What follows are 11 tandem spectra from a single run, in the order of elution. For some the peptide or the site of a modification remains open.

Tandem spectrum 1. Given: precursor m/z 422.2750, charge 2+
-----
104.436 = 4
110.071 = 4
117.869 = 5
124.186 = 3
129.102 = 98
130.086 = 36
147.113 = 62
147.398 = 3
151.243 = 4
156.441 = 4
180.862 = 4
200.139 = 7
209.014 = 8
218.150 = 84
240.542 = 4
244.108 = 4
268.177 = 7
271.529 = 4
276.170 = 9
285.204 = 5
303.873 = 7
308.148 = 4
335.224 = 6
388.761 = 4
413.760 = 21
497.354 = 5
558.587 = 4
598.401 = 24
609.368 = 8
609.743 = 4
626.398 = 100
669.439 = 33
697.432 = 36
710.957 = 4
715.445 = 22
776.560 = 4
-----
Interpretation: KRVLEAK
Confidence in the match: 0.85
Matched peaks:
b(5)	626.398
y(1)-H2O	129.102
y(2)	218.150
y(1)	147.113
b(6)	697.432
y(1)-NH3	130.086
a(6)	669.439
a(5)	598.401
y(6)	715.445
precursor-NH3++	413.760
b(5)-NH3	609.368
b(2)-NH3	268.177
y(2)-H2O	200.139
b(2)	285.204
b(4)	497.354

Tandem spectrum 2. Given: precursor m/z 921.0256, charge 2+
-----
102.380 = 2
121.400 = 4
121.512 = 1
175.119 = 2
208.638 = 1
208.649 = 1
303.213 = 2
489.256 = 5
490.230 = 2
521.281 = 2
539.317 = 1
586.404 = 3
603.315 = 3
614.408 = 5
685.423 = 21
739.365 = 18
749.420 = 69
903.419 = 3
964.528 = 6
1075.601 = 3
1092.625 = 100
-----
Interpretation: no confident match

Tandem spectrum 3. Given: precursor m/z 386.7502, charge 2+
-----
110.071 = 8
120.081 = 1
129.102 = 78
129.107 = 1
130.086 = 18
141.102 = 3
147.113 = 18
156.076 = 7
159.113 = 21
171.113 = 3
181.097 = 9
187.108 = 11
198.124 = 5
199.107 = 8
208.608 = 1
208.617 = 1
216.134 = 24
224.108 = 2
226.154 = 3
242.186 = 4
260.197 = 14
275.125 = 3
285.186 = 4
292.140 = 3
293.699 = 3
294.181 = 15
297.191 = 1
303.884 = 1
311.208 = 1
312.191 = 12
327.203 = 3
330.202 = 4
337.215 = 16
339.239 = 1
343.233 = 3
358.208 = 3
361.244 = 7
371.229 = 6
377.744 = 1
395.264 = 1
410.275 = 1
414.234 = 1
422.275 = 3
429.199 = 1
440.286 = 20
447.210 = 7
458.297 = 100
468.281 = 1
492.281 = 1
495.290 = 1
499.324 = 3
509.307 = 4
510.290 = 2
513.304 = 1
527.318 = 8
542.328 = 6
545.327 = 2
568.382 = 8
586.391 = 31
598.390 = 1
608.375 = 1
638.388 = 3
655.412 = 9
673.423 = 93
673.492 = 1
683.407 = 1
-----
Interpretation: VNLLVSK
Confidence in the match: 0.45
Lower-ranked matches: KPTISVK, 0.10; VQVSVLK, 0.05
Matched peaks, assuming the first:
y(6)	673.423
y(1)-H2O	129.102
y(2)-H2O	216.134
b(4)	440.286
y(1)-NH3	130.086
y(1)	147.113
y(6)++	337.215
y(6)-H2O	655.412
b(4)-H2O	422.275
b(3)	327.203
b(6)-H2O	608.375
precursor-H2O++	377.744

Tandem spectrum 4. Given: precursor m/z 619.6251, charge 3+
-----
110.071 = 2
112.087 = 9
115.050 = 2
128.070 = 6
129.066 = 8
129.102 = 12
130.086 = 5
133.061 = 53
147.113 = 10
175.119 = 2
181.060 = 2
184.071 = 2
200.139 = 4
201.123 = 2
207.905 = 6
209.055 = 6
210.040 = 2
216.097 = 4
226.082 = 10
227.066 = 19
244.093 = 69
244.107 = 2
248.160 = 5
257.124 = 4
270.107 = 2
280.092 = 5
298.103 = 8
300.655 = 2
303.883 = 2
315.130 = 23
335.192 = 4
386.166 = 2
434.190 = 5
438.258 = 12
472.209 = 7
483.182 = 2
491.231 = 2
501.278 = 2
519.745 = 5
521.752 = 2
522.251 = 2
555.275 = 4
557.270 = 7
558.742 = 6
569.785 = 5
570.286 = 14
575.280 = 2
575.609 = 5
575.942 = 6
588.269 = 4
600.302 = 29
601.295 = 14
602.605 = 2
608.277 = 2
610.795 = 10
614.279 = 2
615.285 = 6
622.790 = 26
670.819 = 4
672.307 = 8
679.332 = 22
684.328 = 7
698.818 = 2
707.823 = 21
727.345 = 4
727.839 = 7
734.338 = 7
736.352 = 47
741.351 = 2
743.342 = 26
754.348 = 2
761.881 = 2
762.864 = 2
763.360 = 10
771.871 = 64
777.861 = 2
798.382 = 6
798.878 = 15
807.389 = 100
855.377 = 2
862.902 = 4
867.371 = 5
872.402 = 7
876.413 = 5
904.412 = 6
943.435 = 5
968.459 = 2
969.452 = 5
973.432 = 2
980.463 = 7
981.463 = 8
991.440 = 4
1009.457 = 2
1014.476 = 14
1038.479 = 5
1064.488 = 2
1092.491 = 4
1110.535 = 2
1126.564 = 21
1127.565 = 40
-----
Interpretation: DQAANLMANRGDHC[+57.0215]RK
Confidence in the match: 0.99
Matched peaks:
y(14)++	807.389
b(2)	244.093
y(13)++	771.871
y(12)++	736.352
y(4)	600.302
y(10)++	622.790
b(3)	315.130
y(11)++	679.332
b(2)-NH3	227.066
y(14)-NH3++	798.878
y(1)-H2O	129.102
b(2)-H2O	226.082
y(13)-NH3++	763.360
y(1)	147.113
Imm-R-NH3	112.087
b(3)-NH3	298.103
y(12)-NH3++	727.839
y(9)++	557.270
y(14)-H2O++	798.382
y(1)-NH3	130.086
a(2)	216.097
y(15)-NH3++	862.902
internal AAN	257.124
y(11)-NH3++	670.819
y(12)-H2O++	727.345
y(13)-H2O++	762.864
y(10)-NH3++	614.279
Imm-H	110.071
y(4)++	300.655
y(8)++ isotope	522.251
b(4)	386.166
y(8)++	521.752
b(5)-NH3	483.182

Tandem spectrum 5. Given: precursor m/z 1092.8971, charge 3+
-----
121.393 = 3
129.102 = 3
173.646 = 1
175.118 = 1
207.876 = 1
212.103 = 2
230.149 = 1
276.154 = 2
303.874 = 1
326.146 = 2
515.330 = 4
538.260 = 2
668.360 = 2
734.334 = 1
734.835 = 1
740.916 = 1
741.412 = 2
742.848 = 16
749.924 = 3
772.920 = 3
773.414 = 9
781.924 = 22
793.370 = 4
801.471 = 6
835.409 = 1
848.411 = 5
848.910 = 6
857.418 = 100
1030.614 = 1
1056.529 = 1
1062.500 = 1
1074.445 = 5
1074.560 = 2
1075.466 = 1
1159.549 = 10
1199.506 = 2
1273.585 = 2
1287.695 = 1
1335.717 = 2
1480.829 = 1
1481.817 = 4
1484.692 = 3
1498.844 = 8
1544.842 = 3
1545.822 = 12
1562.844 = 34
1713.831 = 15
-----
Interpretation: no peptide assigned

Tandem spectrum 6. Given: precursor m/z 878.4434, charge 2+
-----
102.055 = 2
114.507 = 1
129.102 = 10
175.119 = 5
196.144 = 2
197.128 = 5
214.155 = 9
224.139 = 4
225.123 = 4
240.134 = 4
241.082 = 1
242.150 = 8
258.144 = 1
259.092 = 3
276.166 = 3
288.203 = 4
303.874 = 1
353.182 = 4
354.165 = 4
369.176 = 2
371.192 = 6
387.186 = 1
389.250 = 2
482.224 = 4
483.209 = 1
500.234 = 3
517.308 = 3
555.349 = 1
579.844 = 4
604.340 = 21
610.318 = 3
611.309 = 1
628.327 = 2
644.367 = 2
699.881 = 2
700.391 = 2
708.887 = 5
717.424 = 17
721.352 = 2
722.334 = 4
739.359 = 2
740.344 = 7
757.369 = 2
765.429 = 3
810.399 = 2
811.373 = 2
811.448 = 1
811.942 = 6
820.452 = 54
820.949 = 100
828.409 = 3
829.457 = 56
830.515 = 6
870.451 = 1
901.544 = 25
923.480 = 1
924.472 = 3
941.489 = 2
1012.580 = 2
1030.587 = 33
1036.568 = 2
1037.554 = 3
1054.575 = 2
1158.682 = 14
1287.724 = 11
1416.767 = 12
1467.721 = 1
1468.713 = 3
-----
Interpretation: unidentified

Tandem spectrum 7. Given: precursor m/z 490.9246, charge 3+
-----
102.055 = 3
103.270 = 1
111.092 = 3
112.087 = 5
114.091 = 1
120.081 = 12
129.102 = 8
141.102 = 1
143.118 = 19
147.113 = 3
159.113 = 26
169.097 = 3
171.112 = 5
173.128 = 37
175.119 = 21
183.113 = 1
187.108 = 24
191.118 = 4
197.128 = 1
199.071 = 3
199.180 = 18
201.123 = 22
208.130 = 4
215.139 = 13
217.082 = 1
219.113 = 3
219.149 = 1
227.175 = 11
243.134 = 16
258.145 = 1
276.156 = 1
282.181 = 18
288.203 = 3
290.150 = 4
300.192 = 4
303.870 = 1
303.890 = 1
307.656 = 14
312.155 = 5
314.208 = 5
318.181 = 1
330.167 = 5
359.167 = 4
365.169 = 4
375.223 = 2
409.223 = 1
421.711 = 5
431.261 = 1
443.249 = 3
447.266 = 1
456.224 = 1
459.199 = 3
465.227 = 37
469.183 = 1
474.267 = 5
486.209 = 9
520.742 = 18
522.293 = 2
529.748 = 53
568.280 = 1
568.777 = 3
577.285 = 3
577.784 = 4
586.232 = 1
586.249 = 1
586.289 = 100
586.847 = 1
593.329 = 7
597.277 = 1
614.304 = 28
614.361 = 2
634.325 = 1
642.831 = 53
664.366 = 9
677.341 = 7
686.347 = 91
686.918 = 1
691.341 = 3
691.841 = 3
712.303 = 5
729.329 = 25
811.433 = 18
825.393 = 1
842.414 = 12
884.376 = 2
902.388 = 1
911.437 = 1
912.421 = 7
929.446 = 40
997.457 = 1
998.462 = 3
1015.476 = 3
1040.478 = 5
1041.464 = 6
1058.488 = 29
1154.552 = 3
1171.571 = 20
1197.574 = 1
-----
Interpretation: no confident match

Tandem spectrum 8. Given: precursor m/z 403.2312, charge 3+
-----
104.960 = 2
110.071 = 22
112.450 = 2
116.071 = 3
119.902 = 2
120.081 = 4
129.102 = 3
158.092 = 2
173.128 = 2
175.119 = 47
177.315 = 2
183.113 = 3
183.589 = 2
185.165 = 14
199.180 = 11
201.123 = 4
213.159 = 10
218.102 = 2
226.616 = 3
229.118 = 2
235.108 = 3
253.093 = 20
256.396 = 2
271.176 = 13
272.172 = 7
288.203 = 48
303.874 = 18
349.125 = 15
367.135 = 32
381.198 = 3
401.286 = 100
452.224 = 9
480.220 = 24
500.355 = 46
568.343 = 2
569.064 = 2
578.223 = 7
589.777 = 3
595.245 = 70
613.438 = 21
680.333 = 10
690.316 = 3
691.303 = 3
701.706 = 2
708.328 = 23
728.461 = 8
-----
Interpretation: unassigned

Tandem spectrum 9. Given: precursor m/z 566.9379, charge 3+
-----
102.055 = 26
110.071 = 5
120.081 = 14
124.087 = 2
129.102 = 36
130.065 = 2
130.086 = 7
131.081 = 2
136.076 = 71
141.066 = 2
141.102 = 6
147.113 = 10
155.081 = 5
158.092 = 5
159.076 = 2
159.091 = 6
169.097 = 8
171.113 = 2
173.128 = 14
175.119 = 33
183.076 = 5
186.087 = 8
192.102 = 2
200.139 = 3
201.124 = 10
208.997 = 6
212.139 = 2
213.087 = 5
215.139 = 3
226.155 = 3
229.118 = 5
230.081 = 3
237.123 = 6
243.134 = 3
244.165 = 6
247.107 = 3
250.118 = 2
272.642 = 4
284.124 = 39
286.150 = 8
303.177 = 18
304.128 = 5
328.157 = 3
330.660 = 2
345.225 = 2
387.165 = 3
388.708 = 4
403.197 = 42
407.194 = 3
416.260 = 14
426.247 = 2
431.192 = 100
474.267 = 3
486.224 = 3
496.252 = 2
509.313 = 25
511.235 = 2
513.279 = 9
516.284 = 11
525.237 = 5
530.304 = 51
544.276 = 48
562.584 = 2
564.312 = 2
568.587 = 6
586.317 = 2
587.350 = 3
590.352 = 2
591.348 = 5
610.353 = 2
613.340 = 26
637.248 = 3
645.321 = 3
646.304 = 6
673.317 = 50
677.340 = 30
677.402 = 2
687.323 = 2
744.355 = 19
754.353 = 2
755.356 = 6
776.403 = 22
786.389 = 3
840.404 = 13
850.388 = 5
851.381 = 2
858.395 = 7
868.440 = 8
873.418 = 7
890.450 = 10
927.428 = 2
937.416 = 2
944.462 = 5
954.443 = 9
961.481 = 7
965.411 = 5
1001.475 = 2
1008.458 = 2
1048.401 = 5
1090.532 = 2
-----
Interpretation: no peptide assigned

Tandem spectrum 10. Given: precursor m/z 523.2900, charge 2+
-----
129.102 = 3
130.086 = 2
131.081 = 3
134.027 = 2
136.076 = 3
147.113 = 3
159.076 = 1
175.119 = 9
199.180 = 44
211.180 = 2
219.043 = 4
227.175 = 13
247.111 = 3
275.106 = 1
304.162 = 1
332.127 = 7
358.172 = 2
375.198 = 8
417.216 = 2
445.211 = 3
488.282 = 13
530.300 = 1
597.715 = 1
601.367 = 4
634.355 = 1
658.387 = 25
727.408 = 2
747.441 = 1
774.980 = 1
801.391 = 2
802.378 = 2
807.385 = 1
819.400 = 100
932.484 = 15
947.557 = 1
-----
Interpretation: no peptide assigned

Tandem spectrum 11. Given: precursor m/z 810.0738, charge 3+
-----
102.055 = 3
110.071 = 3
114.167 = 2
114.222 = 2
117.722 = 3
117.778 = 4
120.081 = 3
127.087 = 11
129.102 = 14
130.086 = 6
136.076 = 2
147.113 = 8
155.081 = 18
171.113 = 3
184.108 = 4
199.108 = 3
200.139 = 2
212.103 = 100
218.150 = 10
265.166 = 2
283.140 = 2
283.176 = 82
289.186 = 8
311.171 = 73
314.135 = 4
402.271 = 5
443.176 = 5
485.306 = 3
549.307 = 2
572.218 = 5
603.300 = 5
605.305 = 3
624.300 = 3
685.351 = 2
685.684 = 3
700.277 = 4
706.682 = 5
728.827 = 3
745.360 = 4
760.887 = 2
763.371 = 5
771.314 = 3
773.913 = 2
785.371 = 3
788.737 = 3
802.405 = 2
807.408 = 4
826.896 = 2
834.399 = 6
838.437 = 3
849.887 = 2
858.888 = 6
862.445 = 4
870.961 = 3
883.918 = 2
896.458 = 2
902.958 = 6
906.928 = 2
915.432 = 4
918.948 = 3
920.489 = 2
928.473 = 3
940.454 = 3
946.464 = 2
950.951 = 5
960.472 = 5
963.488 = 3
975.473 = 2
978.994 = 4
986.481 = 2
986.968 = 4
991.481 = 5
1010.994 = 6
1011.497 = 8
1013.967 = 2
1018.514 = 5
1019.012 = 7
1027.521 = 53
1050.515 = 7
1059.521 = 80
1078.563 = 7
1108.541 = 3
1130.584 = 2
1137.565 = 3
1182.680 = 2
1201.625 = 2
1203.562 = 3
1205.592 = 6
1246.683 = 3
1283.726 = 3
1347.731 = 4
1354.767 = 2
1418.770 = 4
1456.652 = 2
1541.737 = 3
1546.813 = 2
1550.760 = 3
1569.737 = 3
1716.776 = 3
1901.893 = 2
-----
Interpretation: not identified

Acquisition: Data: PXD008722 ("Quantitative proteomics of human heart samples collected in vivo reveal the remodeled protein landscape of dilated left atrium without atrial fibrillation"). Biological source: Homo sapiens. Experimental condition: material: right atrium biopsy; clinical group: mitral valve regurgitation; fraction: 1. Digestion of the proteins employed trypsin. Note that the data were acquired on Q Exactive with HCD fragmentation.